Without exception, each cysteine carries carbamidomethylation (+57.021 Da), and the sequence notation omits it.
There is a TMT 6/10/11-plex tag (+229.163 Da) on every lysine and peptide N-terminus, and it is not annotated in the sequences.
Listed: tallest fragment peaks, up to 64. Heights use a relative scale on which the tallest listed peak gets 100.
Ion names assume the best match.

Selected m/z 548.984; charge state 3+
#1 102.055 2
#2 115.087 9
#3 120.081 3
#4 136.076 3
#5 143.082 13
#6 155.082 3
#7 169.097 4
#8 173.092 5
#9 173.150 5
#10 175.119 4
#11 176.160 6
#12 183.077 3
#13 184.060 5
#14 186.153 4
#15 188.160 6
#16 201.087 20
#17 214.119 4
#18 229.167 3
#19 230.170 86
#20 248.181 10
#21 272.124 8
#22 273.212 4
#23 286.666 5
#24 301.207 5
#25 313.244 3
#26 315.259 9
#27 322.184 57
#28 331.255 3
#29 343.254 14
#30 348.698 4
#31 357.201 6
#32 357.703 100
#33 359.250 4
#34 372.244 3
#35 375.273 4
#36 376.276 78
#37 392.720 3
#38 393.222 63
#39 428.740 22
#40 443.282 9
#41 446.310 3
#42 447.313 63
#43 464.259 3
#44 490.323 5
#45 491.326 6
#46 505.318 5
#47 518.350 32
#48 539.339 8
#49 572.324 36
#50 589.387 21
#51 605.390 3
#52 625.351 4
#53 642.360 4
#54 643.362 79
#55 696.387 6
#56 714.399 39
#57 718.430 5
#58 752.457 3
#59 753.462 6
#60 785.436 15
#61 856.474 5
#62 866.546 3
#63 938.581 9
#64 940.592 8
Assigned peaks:
376.28,y1 +K
447.31,y2 +A
518.35,y3 +A
589.39,y4 +A
718.43,y5 +E
301.21,b1 +A
372.24,b2 +A
443.28,b3 +A
572.32,b4 +E
643.36,b5 +A
714.40,b6 +A
785.44,b7 +A
856.47,b8 +A
359.25,y1-NH3
625.35,b5-H2O
696.39,b6-H2O
273.21,a1
115.09,int AA-CO
143.08,int AA
173.09,int AE-CO
183.08,int AE-H2O
201.09,int AE
214.12,int AAA
272.12,int AAE
102.06,imm. E
230.17,whole tag
Best hit: AAAEAAAAAEAAAK (prob. 0.99)
Explained intensity: 58%
Bonds covered: 13 of 13
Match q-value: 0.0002
From protein: Uncharacterized protein (EMIHUDRAFT_121729, R1CZ51)
Organism: Emiliania huxleyi
Observed mass: 1643.930 Da
Stretches of unproven order: none

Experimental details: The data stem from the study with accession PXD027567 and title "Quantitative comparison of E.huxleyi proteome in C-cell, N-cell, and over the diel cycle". The biological material was derived from Emiliania huxleyi. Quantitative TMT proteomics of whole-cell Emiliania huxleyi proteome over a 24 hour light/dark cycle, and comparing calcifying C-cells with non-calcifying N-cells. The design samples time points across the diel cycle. Digest: trypsin. Instrument used: Q Exactive HF. Fragmentation used: HCD.